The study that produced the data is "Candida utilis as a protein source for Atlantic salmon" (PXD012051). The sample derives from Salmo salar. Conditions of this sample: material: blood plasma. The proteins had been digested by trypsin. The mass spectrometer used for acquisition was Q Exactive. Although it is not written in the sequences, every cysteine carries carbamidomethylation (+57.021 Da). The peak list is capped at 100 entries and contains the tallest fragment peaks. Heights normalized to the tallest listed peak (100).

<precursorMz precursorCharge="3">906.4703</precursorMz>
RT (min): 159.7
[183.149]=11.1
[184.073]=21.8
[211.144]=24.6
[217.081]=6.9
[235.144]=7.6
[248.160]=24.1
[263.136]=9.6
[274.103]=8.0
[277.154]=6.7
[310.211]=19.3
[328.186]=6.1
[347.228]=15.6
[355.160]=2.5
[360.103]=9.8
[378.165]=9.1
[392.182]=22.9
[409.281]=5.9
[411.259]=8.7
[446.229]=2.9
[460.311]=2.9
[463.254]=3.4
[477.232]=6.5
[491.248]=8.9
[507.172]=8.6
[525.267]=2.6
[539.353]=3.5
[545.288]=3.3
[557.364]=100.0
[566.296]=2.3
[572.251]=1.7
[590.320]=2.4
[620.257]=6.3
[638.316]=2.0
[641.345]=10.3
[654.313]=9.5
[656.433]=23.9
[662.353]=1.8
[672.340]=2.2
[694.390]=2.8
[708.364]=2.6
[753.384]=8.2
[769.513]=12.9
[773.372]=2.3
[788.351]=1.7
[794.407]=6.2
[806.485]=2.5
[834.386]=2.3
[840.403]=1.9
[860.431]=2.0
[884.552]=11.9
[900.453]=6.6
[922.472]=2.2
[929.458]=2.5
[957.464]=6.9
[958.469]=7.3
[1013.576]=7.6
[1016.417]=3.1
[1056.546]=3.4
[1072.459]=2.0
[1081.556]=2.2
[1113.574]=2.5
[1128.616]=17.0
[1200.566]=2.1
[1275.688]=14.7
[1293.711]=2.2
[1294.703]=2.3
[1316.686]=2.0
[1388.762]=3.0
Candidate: YLDVYVFGVGSEIFDEDIVPLVTK 0.99
Mods: none | Calculated mass: 2716.3888 Da | Matched intensity: 82% | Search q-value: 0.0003 | Species: Salmo salar | Neutral mass: 2716.389 Da | Stretches of unproven order: Y1-L2, S11-E12, T23-K24
Ion assignments: y5 557.364, internal PL 211.144, y2 248.160, y6 656.433, b3 392.182, internal IVP 310.211, y10 1128.616, y3 347.228, y11 1275.688, y7 769.513, y8 884.552, internal PL-CO 183.149, internal DED 360.103, internal VY 263.136, b5 654.313, internal DVY 378.165, b4 491.248, internal PLVT 411.259, internal FDED 507.172, b6 753.384, internal GSE 274.103, internal VY-CO 235.144, y9 1013.576, b8 isotope 958.469, internal SE 217.081, b8 957.464, b2 277.154, b7 900.453, internal DVYV 477.232, y14-NH3^2 794.407, internal LDV 328.186, internal VPLV 409.281, y5-H2O 539.353, a4 463.254, b9 1056.546, y12 1388.762, y4 460.311, b10 1113.574